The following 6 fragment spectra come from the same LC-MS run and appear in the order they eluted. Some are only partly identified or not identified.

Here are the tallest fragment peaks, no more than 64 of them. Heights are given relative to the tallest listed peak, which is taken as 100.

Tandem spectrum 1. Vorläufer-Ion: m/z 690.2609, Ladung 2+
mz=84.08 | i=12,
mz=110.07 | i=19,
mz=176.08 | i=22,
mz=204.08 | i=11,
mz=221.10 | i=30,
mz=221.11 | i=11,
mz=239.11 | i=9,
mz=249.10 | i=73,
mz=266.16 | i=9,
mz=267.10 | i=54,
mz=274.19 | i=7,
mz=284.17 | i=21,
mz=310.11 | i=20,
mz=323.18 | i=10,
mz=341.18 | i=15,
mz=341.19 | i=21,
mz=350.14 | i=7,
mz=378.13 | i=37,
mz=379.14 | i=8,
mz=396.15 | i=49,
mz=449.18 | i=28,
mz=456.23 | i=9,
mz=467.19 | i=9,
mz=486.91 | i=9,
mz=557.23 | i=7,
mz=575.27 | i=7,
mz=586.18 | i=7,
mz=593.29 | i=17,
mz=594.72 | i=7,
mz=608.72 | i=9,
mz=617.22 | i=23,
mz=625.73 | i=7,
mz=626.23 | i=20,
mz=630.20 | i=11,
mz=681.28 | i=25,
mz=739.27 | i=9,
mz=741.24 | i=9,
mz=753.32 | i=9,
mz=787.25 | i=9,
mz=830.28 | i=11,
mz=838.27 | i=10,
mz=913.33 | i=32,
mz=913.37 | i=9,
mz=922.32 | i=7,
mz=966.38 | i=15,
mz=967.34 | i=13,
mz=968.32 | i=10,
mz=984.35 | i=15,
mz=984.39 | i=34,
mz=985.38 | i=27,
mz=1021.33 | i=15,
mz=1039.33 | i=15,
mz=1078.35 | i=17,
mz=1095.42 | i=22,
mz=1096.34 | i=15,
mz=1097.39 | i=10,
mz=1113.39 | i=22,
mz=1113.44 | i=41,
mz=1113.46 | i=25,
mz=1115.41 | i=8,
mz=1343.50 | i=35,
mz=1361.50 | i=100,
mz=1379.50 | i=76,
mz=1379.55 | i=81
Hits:
1. EHEAC[Carbamidomethyl]C[Carbamidomethyl]HDH[Carbamidomethyl]K (prob. 75%)
Fragment annotation:
mz=84.08 | i=12 | label=?,
mz=110.07 | i=19 | label=?,
mz=176.08 | i=22 | label=?,
mz=204.08 | i=11 | label=?,
mz=221.10 | i=30 | label=?,
mz=221.11 | i=11 | label=?,
mz=239.11 | i=9 | label=?,
mz=249.10 | i=73 | label=b2-18,
mz=266.16 | i=9 | label=?,
mz=267.10 | i=54 | label=b2,
mz=274.19 | i=7 | label=?,
mz=284.17 | i=21 | label=?,
mz=310.11 | i=20 | label=?,
mz=323.18 | i=10 | label=y2-18,
mz=341.18 | i=15 | label=?,
mz=341.19 | i=21 | label=y2,
mz=350.14 | i=7 | label=?,
mz=378.13 | i=37 | label=b3-18,
mz=379.14 | i=8 | label=?,
mz=396.15 | i=49 | label=b3,
mz=449.18 | i=28 | label=b4-18,
mz=456.23 | i=9 | label=y3,
mz=467.19 | i=9 | label=b4,
mz=486.91 | i=9 | label=?,
mz=557.23 | i=7 | label=?,
mz=575.27 | i=7 | label=y4-18,
mz=586.18 | i=7 | label=?,
mz=593.29 | i=17 | label=?,
mz=594.72 | i=7 | label=?,
mz=608.72 | i=9 | label=?,
mz=617.22 | i=23 | label=b9^2+,
mz=625.73 | i=7 | label=?,
mz=626.23 | i=20 | label=?,
mz=630.20 | i=11 | label=?,
mz=681.28 | i=25 | label=?,
mz=739.27 | i=9 | label=?,
mz=741.24 | i=9 | label=?,
mz=753.32 | i=9 | label=y5,
mz=787.25 | i=9 | label=b6,
mz=830.28 | i=11 | label=?,
mz=838.27 | i=10 | label=?,
mz=913.33 | i=32 | label=y6,
mz=913.37 | i=9 | label=?,
mz=922.32 | i=7 | label=?,
mz=966.38 | i=15 | label=y7-18,
mz=967.34 | i=13 | label=y7-17,
mz=968.32 | i=10 | label=?,
mz=984.35 | i=15 | label=?,
mz=984.39 | i=34 | label=y7,
mz=985.38 | i=27 | label=?,
mz=1021.33 | i=15 | label=b8-18,
mz=1039.33 | i=15 | label=b8,
mz=1078.35 | i=17 | label=?,
mz=1095.42 | i=22 | label=y8-18,
mz=1096.34 | i=15 | label=?,
mz=1097.39 | i=10 | label=?,
mz=1113.39 | i=22 | label=?,
mz=1113.44 | i=41 | label=y8,
mz=1113.46 | i=25 | label=?,
mz=1115.41 | i=8 | label=?,
mz=1343.50 | i=35 | label=?,
mz=1361.50 | i=100 | label=?,
mz=1379.50 | i=76 | label=?,
mz=1379.55 | i=81 | label=?

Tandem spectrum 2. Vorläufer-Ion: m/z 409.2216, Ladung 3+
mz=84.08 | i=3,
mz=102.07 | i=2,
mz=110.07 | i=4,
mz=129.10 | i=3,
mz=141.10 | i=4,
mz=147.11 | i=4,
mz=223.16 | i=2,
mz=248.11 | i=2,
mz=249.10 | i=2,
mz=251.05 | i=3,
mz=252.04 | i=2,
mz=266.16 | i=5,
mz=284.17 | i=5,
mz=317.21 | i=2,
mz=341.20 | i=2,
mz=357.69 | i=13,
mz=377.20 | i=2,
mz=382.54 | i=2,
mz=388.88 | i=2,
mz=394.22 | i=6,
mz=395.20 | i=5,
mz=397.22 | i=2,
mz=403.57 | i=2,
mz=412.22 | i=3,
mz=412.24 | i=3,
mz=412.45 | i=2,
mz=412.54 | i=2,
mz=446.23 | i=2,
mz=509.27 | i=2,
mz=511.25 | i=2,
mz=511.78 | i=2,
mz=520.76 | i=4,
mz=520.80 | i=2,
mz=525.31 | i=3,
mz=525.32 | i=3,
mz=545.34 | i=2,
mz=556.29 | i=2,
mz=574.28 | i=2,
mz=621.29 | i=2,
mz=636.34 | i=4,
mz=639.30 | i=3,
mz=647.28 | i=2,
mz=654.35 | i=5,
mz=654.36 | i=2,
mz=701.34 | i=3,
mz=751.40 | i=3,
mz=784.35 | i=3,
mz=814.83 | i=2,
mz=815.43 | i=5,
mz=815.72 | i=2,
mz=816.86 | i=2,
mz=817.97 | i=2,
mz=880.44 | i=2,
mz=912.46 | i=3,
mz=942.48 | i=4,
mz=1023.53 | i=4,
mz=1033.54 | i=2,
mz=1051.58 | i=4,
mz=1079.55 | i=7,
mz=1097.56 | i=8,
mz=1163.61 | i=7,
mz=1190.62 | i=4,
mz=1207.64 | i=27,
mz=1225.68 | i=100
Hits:
1. [Carbamidomethyl]-KKEEELQHK (prob. 15%)
2. KK[Carbamidomethyl]EEELQHK (prob. 10%)
3. KKE[Carbamidomethyl]EELQHK (prob. 5%)
4. KKEE[Carbamidomethyl]ELQHK (prob. 5%)
Localization is not certain.
Fragment annotation (top candidate):
mz=84.08 | i=3 | label=immonium K-17,
mz=102.07 | i=2 | label=?,
mz=110.07 | i=4 | label=?,
mz=129.10 | i=3 | label=?,
mz=141.10 | i=4 | label=?,
mz=147.11 | i=4 | label=y1,
mz=223.16 | i=2 | label=?,
mz=248.11 | i=2 | label=?,
mz=249.10 | i=2 | label=?,
mz=251.05 | i=3 | label=?,
mz=252.04 | i=2 | label=?,
mz=266.16 | i=5 | label=y2-18,
mz=284.17 | i=5 | label=y2,
mz=317.21 | i=2 | label=?,
mz=341.20 | i=2 | label=?,
mz=357.69 | i=13 | label=?,
mz=377.20 | i=2 | label=?,
mz=382.54 | i=2 | label=?,
mz=388.88 | i=2 | label=?,
mz=394.22 | i=6 | label=y3-18,
mz=395.20 | i=5 | label=y3-17,
mz=397.22 | i=2 | label=?,
mz=403.57 | i=2 | label=?,
mz=412.22 | i=3 | label=y3,
mz=412.24 | i=3 | label=?,
mz=412.45 | i=2 | label=?,
mz=412.54 | i=2 | label=?,
mz=446.23 | i=2 | label=?,
mz=509.27 | i=2 | label=?,
mz=511.25 | i=2 | label=?,
mz=511.78 | i=2 | label=?,
mz=520.76 | i=4 | label=y8^2+,
mz=520.80 | i=2 | label=?,
mz=525.31 | i=3 | label=y4,
mz=525.32 | i=3 | label=?,
mz=545.34 | i=2 | label=?,
mz=556.29 | i=2 | label=?,
mz=574.28 | i=2 | label=?,
mz=621.29 | i=2 | label=?,
mz=636.34 | i=4 | label=y5-18,
mz=639.30 | i=3 | label=?,
mz=647.28 | i=2 | label=?,
mz=654.35 | i=5 | label=?,
mz=654.36 | i=2 | label=y5,
mz=701.34 | i=3 | label=b5,
mz=751.40 | i=3 | label=?,
mz=784.35 | i=3 | label=?,
mz=814.83 | i=2 | label=?,
mz=815.43 | i=5 | label=?,
mz=815.72 | i=2 | label=?,
mz=816.86 | i=2 | label=?,
mz=817.97 | i=2 | label=?,
mz=880.44 | i=2 | label=?,
mz=912.46 | i=3 | label=y7,
mz=942.48 | i=4 | label=b7,
mz=1023.53 | i=4 | label=?,
mz=1033.54 | i=2 | label=?,
mz=1051.58 | i=4 | label=?,
mz=1079.55 | i=7 | label=b8,
mz=1097.56 | i=8 | label=?,
mz=1163.61 | i=7 | label=?,
mz=1190.62 | i=4 | label=?,
mz=1207.64 | i=27 | label=?,
mz=1225.68 | i=100 | label=?

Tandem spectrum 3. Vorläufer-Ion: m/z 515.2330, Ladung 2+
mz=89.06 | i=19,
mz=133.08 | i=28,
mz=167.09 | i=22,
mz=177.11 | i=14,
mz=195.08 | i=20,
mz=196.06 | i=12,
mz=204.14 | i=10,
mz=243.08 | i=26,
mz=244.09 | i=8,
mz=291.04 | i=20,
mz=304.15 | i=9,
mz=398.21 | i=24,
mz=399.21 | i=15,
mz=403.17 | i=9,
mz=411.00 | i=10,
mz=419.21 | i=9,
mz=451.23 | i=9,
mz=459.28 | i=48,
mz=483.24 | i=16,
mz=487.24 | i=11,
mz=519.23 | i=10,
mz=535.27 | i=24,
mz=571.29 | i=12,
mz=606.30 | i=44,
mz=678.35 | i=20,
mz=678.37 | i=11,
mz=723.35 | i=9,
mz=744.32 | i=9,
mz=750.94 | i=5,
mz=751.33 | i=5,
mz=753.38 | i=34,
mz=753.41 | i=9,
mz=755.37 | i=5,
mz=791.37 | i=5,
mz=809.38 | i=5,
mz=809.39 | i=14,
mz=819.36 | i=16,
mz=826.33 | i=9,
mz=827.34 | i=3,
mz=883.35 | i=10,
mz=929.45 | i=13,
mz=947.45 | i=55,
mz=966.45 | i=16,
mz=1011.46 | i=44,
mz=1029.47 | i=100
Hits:
1. EM[Oxidation]FAHH[Carbamidomethyl]GK (prob. 75%)
Fragment annotation:
mz=89.06 | i=19 | label=?,
mz=133.08 | i=28 | label=?,
mz=167.09 | i=22 | label=?,
mz=177.11 | i=14 | label=?,
mz=195.08 | i=20 | label=?,
mz=196.06 | i=12 | label=?,
mz=204.14 | i=10 | label=?,
mz=243.08 | i=26 | label=?,
mz=244.09 | i=8 | label=?,
mz=291.04 | i=20 | label=?,
mz=304.15 | i=9 | label=?,
mz=398.21 | i=24 | label=y3,
mz=399.21 | i=15 | label=?,
mz=403.17 | i=9 | label=?,
mz=411.00 | i=10 | label=?,
mz=419.21 | i=9 | label=?,
mz=451.23 | i=9 | label=?,
mz=459.28 | i=48 | label=?,
mz=483.24 | i=16 | label=?,
mz=487.24 | i=11 | label=?,
mz=519.23 | i=10 | label=?,
mz=535.27 | i=24 | label=y4,
mz=571.29 | i=12 | label=?,
mz=606.30 | i=44 | label=?,
mz=678.35 | i=20 | label=?,
mz=678.37 | i=11 | label=?,
mz=723.35 | i=9 | label=?,
mz=744.32 | i=9 | label=?,
mz=750.94 | i=5 | label=?,
mz=751.33 | i=5 | label=?,
mz=753.38 | i=34 | label=y6,
mz=753.41 | i=9 | label=?,
mz=755.37 | i=5 | label=?,
mz=791.37 | i=5 | label=?,
mz=809.38 | i=5 | label=?,
mz=809.39 | i=14 | label=?,
mz=819.36 | i=16 | label=?,
mz=826.33 | i=9 | label=b6,
mz=827.34 | i=3 | label=?,
mz=883.35 | i=10 | label=b7,
mz=929.45 | i=13 | label=?,
mz=947.45 | i=55 | label=?,
mz=966.45 | i=16 | label=?,
mz=1011.46 | i=44 | label=?,
mz=1029.47 | i=100 | label=?

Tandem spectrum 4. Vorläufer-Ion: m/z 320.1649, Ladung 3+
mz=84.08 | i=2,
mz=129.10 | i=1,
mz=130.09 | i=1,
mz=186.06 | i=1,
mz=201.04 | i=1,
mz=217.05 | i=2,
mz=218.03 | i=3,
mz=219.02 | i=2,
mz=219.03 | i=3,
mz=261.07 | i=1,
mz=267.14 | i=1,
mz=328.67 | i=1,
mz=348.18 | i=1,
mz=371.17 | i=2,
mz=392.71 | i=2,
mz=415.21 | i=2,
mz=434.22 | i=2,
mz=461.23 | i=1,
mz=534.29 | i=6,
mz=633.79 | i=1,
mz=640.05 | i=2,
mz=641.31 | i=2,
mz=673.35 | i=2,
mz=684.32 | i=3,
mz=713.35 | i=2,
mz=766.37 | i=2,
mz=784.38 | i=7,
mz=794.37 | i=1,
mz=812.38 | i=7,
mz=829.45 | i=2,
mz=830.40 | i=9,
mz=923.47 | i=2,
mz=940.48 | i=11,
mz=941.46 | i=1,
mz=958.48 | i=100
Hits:
1. ERGFH[Carbamidomethyl]GAK (prob. 30%)
Fragment annotation:
mz=84.08 | i=2 | label=?,
mz=129.10 | i=1 | label=y1-18,
mz=130.09 | i=1 | label=?,
mz=186.06 | i=1 | label=?,
mz=201.04 | i=1 | label=?,
mz=217.05 | i=2 | label=?,
mz=218.03 | i=3 | label=?,
mz=219.02 | i=2 | label=?,
mz=219.03 | i=3 | label=?,
mz=261.07 | i=1 | label=?,
mz=267.14 | i=1 | label=?,
mz=328.67 | i=1 | label=?,
mz=348.18 | i=1 | label=?,
mz=371.17 | i=2 | label=b6^2+,
mz=392.71 | i=2 | label=?,
mz=415.21 | i=2 | label=?,
mz=434.22 | i=2 | label=?,
mz=461.23 | i=1 | label=?,
mz=534.29 | i=6 | label=?,
mz=633.79 | i=1 | label=?,
mz=640.05 | i=2 | label=?,
mz=641.31 | i=2 | label=?,
mz=673.35 | i=2 | label=y6,
mz=684.32 | i=3 | label=b5,
mz=713.35 | i=2 | label=?,
mz=766.37 | i=2 | label=?,
mz=784.38 | i=7 | label=a7,
mz=794.37 | i=1 | label=b7-18,
mz=812.38 | i=7 | label=b7,
mz=829.45 | i=2 | label=y7,
mz=830.40 | i=9 | label=?,
mz=923.47 | i=2 | label=?,
mz=940.48 | i=11 | label=?,
mz=941.46 | i=1 | label=?,
mz=958.48 | i=100 | label=precursor

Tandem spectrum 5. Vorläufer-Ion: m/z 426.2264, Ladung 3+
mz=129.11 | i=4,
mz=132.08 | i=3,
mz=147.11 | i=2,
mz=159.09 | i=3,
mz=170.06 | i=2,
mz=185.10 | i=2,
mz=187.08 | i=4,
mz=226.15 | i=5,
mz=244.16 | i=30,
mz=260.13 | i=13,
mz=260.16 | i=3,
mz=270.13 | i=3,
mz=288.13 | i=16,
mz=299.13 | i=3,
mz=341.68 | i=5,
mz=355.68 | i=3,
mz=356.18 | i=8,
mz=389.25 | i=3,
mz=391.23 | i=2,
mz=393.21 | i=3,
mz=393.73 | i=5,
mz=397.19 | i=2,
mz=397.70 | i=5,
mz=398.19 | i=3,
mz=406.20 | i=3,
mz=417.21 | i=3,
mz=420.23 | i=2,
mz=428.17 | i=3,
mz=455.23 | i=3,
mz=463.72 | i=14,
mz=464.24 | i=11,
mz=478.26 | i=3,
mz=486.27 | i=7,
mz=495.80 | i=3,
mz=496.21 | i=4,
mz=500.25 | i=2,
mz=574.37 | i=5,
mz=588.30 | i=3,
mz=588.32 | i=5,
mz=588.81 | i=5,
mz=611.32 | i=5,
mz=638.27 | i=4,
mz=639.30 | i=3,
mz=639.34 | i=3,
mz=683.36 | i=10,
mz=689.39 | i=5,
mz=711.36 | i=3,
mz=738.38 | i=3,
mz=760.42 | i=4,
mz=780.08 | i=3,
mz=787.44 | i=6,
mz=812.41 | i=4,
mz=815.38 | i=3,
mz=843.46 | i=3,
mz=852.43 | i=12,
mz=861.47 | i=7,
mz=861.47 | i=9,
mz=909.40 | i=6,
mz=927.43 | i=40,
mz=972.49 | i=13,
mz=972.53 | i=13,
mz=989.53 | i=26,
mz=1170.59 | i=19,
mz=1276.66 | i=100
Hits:
1. TWQTADK[Carbamidomethyl]NKK (prob. 70%)
Fragment annotation:
mz=129.11 | i=4 | label=?,
mz=132.08 | i=3 | label=?,
mz=147.11 | i=2 | label=y1,
mz=159.09 | i=3 | label=immonium W,
mz=170.06 | i=2 | label=?,
mz=185.10 | i=2 | label=?,
mz=187.08 | i=4 | label=?,
mz=226.15 | i=5 | label=?,
mz=244.16 | i=30 | label=?,
mz=260.13 | i=13 | label=a2,
mz=260.16 | i=3 | label=?,
mz=270.13 | i=3 | label=b2-18,
mz=288.13 | i=16 | label=b2,
mz=299.13 | i=3 | label=?,
mz=341.68 | i=5 | label=?,
mz=355.68 | i=3 | label=?,
mz=356.18 | i=8 | label=?,
mz=389.25 | i=3 | label=y3,
mz=391.23 | i=2 | label=?,
mz=393.21 | i=3 | label=?,
mz=393.73 | i=5 | label=?,
mz=397.19 | i=2 | label=?,
mz=397.70 | i=5 | label=?,
mz=398.19 | i=3 | label=b3-18,
mz=406.20 | i=3 | label=?,
mz=417.21 | i=3 | label=?,
mz=420.23 | i=2 | label=precursor-18^3+,
mz=428.17 | i=3 | label=?,
mz=455.23 | i=3 | label=?,
mz=463.72 | i=14 | label=?,
mz=464.24 | i=11 | label=?,
mz=478.26 | i=3 | label=?,
mz=486.27 | i=7 | label=y8-18^2+,
mz=495.80 | i=3 | label=?,
mz=496.21 | i=4 | label=?,
mz=500.25 | i=2 | label=?,
mz=574.37 | i=5 | label=y4,
mz=588.30 | i=3 | label=?,
mz=588.32 | i=5 | label=y9^2+,
mz=588.81 | i=5 | label=?,
mz=611.32 | i=5 | label=?,
mz=638.27 | i=4 | label=?,
mz=639.30 | i=3 | label=?,
mz=639.34 | i=3 | label=?,
mz=683.36 | i=10 | label=?,
mz=689.39 | i=5 | label=y5,
mz=711.36 | i=3 | label=?,
mz=738.38 | i=3 | label=?,
mz=760.42 | i=4 | label=y6,
mz=780.08 | i=3 | label=?,
mz=787.44 | i=6 | label=?,
mz=812.41 | i=4 | label=?,
mz=815.38 | i=3 | label=?,
mz=843.46 | i=3 | label=y7-18,
mz=852.43 | i=12 | label=?,
mz=861.47 | i=7 | label=?,
mz=861.47 | i=9 | label=y7,
mz=909.40 | i=6 | label=?,
mz=927.43 | i=40 | label=?,
mz=972.49 | i=13 | label=y8-17,
mz=972.53 | i=13 | label=?,
mz=989.53 | i=26 | label=y8,
mz=1170.59 | i=19 | label=?,
mz=1276.66 | i=100 | label=precursor

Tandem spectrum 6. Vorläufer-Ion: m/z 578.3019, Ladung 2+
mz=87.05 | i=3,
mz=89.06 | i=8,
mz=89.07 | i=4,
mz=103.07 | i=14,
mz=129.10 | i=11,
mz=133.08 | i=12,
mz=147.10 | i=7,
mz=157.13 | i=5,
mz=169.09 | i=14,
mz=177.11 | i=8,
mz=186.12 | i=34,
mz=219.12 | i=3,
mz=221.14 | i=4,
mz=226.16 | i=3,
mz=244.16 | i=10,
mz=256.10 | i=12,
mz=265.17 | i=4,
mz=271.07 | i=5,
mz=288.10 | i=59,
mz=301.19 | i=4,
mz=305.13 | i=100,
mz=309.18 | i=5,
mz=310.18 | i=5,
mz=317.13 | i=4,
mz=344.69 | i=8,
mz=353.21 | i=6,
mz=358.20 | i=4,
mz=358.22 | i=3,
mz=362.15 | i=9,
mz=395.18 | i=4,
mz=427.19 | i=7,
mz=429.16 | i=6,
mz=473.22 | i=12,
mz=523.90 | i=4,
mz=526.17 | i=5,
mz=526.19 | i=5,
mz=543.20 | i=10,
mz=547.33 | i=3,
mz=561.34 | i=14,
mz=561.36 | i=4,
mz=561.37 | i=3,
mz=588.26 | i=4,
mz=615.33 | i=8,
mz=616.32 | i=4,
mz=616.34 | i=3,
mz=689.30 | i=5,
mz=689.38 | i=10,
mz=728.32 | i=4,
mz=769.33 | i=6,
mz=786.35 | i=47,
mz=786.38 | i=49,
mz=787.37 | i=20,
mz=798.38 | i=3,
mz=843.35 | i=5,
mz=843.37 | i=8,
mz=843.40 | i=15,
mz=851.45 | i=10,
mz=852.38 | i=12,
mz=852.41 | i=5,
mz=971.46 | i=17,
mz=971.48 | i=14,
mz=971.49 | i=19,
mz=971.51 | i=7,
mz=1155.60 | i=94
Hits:
1. AIK[Carbamidomethyl]PTDDNPK (prob. 35%)
2. [Carbamidomethyl]-AIKPTDDNPK (prob. 5%)
Localization is not certain.
Fragment annotation (top candidate):
mz=87.05 | i=3 | label=?,
mz=89.06 | i=8 | label=?,
mz=89.07 | i=4 | label=?,
mz=103.07 | i=14 | label=?,
mz=129.10 | i=11 | label=y1-18,
mz=133.08 | i=12 | label=?,
mz=147.10 | i=7 | label=?,
mz=157.13 | i=5 | label=a2,
mz=169.09 | i=14 | label=?,
mz=177.11 | i=8 | label=?,
mz=186.12 | i=34 | label=?,
mz=219.12 | i=3 | label=?,
mz=221.14 | i=4 | label=?,
mz=226.16 | i=3 | label=?,
mz=244.16 | i=10 | label=y2,
mz=256.10 | i=12 | label=?,
mz=265.17 | i=4 | label=?,
mz=271.07 | i=5 | label=?,
mz=288.10 | i=59 | label=?,
mz=301.19 | i=4 | label=?,
mz=305.13 | i=100 | label=?,
mz=309.18 | i=5 | label=?,
mz=310.18 | i=5 | label=?,
mz=317.13 | i=4 | label=?,
mz=344.69 | i=8 | label=?,
mz=353.21 | i=6 | label=b3-17,
mz=358.20 | i=4 | label=y3,
mz=358.22 | i=3 | label=?,
mz=362.15 | i=9 | label=?,
mz=395.18 | i=4 | label=?,
mz=427.19 | i=7 | label=?,
mz=429.16 | i=6 | label=?,
mz=473.22 | i=12 | label=y4,
mz=523.90 | i=4 | label=?,
mz=526.17 | i=5 | label=?,
mz=526.19 | i=5 | label=?,
mz=543.20 | i=10 | label=?,
mz=547.33 | i=3 | label=?,
mz=561.34 | i=14 | label=?,
mz=561.36 | i=4 | label=?,
mz=561.37 | i=3 | label=?,
mz=588.26 | i=4 | label=y5,
mz=615.33 | i=8 | label=?,
mz=616.32 | i=4 | label=?,
mz=616.34 | i=3 | label=?,
mz=689.30 | i=5 | label=y6,
mz=689.38 | i=10 | label=?,
mz=728.32 | i=4 | label=?,
mz=769.33 | i=6 | label=y7-17,
mz=786.35 | i=47 | label=y7,
mz=786.38 | i=49 | label=?,
mz=787.37 | i=20 | label=?,
mz=798.38 | i=3 | label=b7,
mz=843.35 | i=5 | label=?,
mz=843.37 | i=8 | label=?,
mz=843.40 | i=15 | label=?,
mz=851.45 | i=10 | label=?,
mz=852.38 | i=12 | label=?,
mz=852.41 | i=5 | label=?,
mz=971.46 | i=17 | label=?,
mz=971.48 | i=14 | label=y8,
mz=971.49 | i=19 | label=?,
mz=971.51 | i=7 | label=?,
mz=1155.60 | i=94 | label=?

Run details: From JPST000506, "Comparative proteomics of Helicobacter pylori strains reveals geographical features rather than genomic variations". Experimental condition: organism: Helicobacter pylori. Digestion of the proteins employed trypsin.